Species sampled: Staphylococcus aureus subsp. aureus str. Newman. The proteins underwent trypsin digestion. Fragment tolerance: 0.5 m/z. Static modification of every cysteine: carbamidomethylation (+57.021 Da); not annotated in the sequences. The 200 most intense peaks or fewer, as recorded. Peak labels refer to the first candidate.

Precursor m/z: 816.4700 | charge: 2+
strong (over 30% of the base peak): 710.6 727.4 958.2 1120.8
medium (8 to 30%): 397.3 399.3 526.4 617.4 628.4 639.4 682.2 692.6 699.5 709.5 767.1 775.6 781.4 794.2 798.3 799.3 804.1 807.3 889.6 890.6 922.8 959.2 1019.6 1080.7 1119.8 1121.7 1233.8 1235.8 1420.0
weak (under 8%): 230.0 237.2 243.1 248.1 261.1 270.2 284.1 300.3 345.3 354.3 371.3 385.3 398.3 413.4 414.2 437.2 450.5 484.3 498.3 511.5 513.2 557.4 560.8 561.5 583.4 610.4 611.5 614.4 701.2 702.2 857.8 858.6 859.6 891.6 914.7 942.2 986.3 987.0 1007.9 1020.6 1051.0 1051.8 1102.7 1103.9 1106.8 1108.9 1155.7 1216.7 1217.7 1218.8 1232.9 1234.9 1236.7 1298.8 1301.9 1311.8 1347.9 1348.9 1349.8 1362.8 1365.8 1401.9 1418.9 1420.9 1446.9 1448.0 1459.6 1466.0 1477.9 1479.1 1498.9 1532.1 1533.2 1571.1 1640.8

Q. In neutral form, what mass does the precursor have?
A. 1630.925 Da, obtained as 2 × (m/z − 1.00728).

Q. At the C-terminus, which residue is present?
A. The residue is arginine (R).

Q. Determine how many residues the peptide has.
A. Residues: 14.

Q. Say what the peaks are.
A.
| m/z | ion |
|---|---|
| 371.3 | a4 |
| 397.3 | y3 |
| 398.3 | y3 iso1 |
| 399.3 | b4 |
| 484.3 | a5 |
| 526.4 | y4 |
| 617.4 | y10 2+ |
| 639.4 | y5 |
| 682.2 | y11 2+ |
| 710.6 | y12 2+ |
| 767.1 | y13 2+ |
| 775.6 | y6 |
| 890.6 | y7 |
| 891.6 | y7 iso1 |
| 1019.6 | y8 |
| 1020.6 | y8 iso1 |
| 1102.7 | y9-H2O |
| 1103.9 | y9-H2O iso1 |
| 1106.8 | b10 |
| 1120.8 | y9 |
| 1121.7 | y9 iso1 |
| 1217.7 | b11-H2O |
| 1218.8 | b11-NH3 |
| 1233.8 | y10 |
| 1234.9 | y10 iso1 |
| 1235.8 | b11 |
| 1236.7 | b11 iso1 |
| 1401.9 | y12-H2O |
| 1420.0 | y12 |
| 1420.9 | y12 iso1 |
| 1448.0 | b13 |

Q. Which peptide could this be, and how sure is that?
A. VLGEITEDK(+8)LEIVR(+10)
Confidence: 0.99

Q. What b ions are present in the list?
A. b4, b10, b11 and b13.

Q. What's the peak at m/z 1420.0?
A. That peak, m/z 1420.0, is y12: the last 12 residues (GEITEDKLEIVR), charge 1+.